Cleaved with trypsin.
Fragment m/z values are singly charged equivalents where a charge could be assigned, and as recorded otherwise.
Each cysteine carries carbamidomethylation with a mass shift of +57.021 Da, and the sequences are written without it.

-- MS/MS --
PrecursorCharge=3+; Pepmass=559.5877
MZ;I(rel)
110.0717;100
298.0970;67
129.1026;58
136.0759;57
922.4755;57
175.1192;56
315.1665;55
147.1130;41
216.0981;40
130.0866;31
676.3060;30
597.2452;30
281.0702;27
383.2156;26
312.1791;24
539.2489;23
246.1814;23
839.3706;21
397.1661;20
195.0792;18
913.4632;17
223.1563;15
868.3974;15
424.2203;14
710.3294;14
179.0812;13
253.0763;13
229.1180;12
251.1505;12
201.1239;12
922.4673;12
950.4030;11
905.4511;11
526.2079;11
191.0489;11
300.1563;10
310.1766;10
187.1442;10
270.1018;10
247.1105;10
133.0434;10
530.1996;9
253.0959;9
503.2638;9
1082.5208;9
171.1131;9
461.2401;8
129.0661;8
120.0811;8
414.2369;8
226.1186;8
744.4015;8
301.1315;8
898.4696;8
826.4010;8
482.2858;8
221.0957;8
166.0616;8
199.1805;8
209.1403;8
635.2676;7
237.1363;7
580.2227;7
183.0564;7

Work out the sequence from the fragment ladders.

The precursor, m/z 559.5877 with charge state 3+, has neutral mass 1675.741 Da.

The y series goes from the C-terminus, and its starting value is water plus a proton (19.018):
y1 147.1130: +128.0952 = K
y2 310.1766: +163.0636 = Y
y3 424.2203: +114.0437 = N
y4 539.2489: +115.0286 = D
y5 676.3060: +137.0571 = H
y6 839.3706: +163.0646 = Y
Gap from the last y ion to MH+: 837.38 = a gap, left open

b series, read from the N-terminus, starting from a proton (1.007):
b2 298.0970: +297.0897 = a gap (could be C(+57.02) + H, in either order)
b3 397.1661: +99.0691 = V
b4 526.2079: +129.0418 = E
b5 597.2452: +71.0373 = A
b6 710.3294: +113.0842 = L/I

Joining the ladders at b 710.3294 and y 839.3706: 128.06 = Q

So far the sequence reads {297.0897}VEALQYHDNYK, with masses in place of the unread parts. Mass does not tell L from I, so L stands for either.

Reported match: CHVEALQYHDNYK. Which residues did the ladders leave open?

The gap of 297.0897 is C(cam)H, calculated 297.090.
Peptide mass: 1675.741 Da (calculated).

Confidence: 99%
Assignments:
| m/z | ion |
|---|---|
| 110.07 | imm(H) |
| 129.10 | y1-H2O |
| 130.09 | y1-NH3 |
| 133.04 | a1 |
| 136.08 | imm(Y) |
| 147.11 | y1 |
| 201.12 | int(VE-CO) |
| 209.14 | int(HV-CO) |
| 229.12 | int(VE) |
| 237.14 | int(HV) |
| 253.10 | int(HD) |
| 270.10 | a2 |
| 298.10 | b2 |
| 300.16 | int(VEA) |
| 301.13 | int(YH) |
| 310.18 | y2 |
| 397.17 | b3 |
| 424.22 | y3 |
| 526.21 | b4 |
| 530.20 | int(YHDN) |
| 539.25 | y4 |
| 597.25 | b5 |
| 676.31 | y5 |
| 710.33 | b6 |
| 839.37 | y6 |
| 950.40 | y7-NH3 |